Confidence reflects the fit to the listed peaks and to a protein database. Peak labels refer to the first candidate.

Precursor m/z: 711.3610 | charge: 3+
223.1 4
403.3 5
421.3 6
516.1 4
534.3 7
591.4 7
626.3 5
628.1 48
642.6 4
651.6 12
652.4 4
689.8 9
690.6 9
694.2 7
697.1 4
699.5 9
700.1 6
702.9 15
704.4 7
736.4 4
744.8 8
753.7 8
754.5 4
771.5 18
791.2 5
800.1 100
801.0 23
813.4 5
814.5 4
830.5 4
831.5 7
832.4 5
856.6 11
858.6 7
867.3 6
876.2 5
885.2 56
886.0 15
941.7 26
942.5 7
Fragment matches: a_2 (223.1) | b_4-H2O (403.3) | b_4 (421.3) | b_5 (534.3) | b_6 (591.4) | y_16 3+ (628.1) | y_11 2+ or b_12-H2O 2+ (689.8) | y_12 2+ (771.5) | y_13 2+ (800.1) | y_14 2+ (856.6) | y_15 2+ (885.2) | y_16 2+ (941.7)
Putative peptide: SYIGIGYYNTYTPHTILR (confidence 90%)
Formula: C100H146N24O28
Calculated mass: 2131.0738 Da
Explained intensity: 59%
Bond coverage: 5 of 17
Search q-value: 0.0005

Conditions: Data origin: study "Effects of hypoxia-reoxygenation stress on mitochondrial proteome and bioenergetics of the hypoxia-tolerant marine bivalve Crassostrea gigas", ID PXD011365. The sample under study is from Magallana gigas. Sample details: material: gill mitochondria; extract: phosphoprotein-enriched mitochondrial proteins. For digestion, trypsin was used. Fragment masses are of low resolution, good to about 0.5 m/z.